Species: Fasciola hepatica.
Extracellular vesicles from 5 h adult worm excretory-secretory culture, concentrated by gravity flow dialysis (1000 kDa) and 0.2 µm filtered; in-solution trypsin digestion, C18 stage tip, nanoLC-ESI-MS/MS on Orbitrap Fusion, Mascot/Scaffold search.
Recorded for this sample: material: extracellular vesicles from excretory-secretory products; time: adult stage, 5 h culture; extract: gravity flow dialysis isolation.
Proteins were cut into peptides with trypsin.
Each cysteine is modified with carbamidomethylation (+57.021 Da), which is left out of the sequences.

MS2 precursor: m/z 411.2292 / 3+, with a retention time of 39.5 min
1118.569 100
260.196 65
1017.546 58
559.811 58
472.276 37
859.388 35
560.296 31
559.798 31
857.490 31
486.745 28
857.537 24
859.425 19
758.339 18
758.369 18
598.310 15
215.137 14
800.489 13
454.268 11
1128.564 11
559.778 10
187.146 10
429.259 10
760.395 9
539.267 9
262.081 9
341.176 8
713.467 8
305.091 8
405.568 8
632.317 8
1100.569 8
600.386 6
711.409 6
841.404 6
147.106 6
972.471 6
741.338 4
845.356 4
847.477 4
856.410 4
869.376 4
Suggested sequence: ITCGSIKPDLK [99%]
Modified residues: only the fixed ones
Elemental formula: C53H94N14O17S
Theoretical neutral mass: 1230.6642 Da
Backbone bonds with an ion: 8 of 10
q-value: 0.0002
Order taken from the database: P8-D9, L10-K11
Annotated peaks:
y2 260.196
y4 472.276
y6 713.467
y7 800.489
y8 2+ 429.259
y9 1017.546
y10 1118.569
y10 2+ 559.798
b2 215.137
b6 632.317
b7 760.395
b9 972.471
b9 2+ 486.745
y4-H2O 454.268
y10-H2O 1100.569
a2 187.146
internal CGS 305.091
y10 2+ isotope 560.296